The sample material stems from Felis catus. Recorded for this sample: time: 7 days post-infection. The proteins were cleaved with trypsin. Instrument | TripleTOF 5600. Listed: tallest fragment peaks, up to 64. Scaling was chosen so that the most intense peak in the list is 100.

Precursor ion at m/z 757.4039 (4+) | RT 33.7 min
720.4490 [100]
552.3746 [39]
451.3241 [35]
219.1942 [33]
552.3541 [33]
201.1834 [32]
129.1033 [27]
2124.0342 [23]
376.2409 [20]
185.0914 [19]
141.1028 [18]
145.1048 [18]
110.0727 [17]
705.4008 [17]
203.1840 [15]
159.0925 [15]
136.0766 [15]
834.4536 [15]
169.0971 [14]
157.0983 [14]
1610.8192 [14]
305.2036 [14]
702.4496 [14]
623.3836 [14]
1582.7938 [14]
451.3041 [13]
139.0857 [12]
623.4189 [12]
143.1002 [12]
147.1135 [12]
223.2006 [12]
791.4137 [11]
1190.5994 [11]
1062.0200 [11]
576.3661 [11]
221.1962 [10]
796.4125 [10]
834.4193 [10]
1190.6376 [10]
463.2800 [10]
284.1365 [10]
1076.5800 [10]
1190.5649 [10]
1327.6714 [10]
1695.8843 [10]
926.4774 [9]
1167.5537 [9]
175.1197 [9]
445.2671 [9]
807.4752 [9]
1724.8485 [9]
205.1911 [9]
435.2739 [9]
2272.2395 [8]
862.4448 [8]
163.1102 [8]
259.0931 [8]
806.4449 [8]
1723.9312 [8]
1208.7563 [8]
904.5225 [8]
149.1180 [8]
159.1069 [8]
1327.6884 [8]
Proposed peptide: (+304.21)-ASLEEIENHPWLQGVDPSPATK(+304.21)
Confidence: 99%
Theoretical neutral mass: 3025.5970 Da
Precursor error: -3.5 ppm
Protein match: non-specific serine/threonine protein kinase (SNRK, A0ABI7WDA8)
Measured neutral mass: 3025.586 Da
Order taken from the database: A1-S2, I6-E7, P10-W11, G14-D16, P19-A20
Fragment ions: immonium H (110.07) | immonium W (159.09) | b2-H2O (445.27) | y1 (451.32) | b2 (463.28) | y2 (552.37) | b3 (576.37) | y4-H2O (702.45) | b4 (705.40) | y4 (720.45) | y5 (807.48) | b5 (834.45) | b12 2+ (862.44) | y6 (904.52) | b13 2+ (926.48) | b16 2+ (1062.02) | b7 (1076.58) | b8 (1190.64) | b9 (1327.67) | b11 (1610.82)